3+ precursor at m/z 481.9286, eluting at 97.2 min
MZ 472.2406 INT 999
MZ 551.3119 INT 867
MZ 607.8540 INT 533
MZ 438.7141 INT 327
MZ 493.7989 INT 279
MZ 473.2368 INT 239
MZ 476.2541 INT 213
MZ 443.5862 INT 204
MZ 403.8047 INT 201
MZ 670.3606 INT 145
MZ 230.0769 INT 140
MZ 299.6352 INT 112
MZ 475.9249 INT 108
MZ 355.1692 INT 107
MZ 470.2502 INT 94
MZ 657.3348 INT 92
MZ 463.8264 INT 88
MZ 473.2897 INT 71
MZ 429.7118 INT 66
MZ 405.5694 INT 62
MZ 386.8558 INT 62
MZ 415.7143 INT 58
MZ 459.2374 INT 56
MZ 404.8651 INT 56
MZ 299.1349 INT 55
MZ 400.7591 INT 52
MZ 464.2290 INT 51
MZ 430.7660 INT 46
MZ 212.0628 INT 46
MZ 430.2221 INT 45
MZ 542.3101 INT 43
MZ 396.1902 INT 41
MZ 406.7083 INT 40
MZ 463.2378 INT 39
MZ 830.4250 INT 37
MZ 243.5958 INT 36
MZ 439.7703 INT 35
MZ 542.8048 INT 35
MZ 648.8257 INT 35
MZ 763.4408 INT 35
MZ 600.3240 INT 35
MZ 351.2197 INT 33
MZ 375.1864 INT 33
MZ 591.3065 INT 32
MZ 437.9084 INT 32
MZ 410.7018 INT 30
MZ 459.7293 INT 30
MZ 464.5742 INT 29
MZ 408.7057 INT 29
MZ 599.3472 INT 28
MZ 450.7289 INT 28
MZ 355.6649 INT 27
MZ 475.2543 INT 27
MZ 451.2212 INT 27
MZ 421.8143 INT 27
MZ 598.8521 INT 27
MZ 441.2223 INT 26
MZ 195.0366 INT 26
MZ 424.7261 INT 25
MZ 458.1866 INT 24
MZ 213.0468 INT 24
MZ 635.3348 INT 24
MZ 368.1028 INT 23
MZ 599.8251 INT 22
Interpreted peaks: 400.76: y6(2+), 493.80: y7(2+) +W, 551.31: y8(2+) +D, 607.85: y9(2+) +I, 405.57: y9(3+), 443.59: y10(3+) +N, 230.08: b2 +DN, 458.19: b4 +ID, 635.33: b10(2+), 542.31: y8-18(2+), 598.85: y9-18(2+), 475.92: prec-18(3+), 476.25: prec-17(3+)
Peptide: DNIDWVKIRER [99%]
Bonds covered: 6 of 10; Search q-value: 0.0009; Protein match: CD2 antigen cytoplasmic tail-binding protein 2 (CD2BP2, O95400); Position in protein: 121-131

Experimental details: Origin (species): Homo sapiens. Conditions of this sample: material: peripheral blood mononuclear cells; clinical group: acute myeloid leukemia; extract: HLA-bound peptides (immunoprecipitation). No protease was added before measurement. The data were collected using CID fragmentation.